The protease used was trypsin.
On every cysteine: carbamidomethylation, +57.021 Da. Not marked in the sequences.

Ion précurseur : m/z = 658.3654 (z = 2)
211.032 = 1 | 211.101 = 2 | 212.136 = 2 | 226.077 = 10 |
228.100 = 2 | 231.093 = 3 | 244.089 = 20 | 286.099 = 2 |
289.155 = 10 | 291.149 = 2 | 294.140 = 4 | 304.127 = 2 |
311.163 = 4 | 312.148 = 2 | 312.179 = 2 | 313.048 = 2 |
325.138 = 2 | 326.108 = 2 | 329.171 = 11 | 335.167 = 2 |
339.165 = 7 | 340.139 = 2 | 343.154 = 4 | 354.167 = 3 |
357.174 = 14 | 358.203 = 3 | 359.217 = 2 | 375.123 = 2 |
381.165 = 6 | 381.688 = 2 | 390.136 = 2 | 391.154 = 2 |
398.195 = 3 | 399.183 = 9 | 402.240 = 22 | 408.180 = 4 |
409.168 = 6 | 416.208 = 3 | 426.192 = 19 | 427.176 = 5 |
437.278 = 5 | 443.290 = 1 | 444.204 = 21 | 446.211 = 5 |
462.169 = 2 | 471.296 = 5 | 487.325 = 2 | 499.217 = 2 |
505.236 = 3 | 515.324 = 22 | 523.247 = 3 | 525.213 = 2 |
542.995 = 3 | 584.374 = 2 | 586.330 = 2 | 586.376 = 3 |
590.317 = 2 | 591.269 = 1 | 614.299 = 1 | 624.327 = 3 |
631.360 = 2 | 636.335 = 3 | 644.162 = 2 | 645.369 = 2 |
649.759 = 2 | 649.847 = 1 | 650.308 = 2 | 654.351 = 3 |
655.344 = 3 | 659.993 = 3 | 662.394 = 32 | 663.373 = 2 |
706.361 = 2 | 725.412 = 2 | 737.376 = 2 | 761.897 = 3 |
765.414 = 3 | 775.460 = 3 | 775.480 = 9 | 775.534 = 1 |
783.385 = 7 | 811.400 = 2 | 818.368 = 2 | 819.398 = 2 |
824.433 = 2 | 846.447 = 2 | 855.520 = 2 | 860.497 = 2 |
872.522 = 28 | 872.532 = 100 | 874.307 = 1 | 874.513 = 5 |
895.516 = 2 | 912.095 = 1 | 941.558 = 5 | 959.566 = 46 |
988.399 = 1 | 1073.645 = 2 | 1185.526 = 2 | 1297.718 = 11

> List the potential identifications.
ENLSPLFIIGGR
Confidence in the match: near certain
Next best: -

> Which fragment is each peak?
872.53: y8
959.57: y9
662.39: y6
402.24: y4
515.32: y5
444.20: b4
244.09: b2
426.19: b4-H2O
357.17: b3
289.16: y3
226.08: b2-H2O
775.48: y7
339.17: b3-H2O
783.39: b7-H2O
427.18: b4-NH3
941.56: y9-H2O
471.30: internal PLFI
416.21: a4
523.25: b5-H2O
636.34: b6-H2O
654.35: b6
584.37: internal PLFII
487.33: internal LFII
645.37: y6-NH3
855.52: y8-NH3
649.85: precursor-NH3^2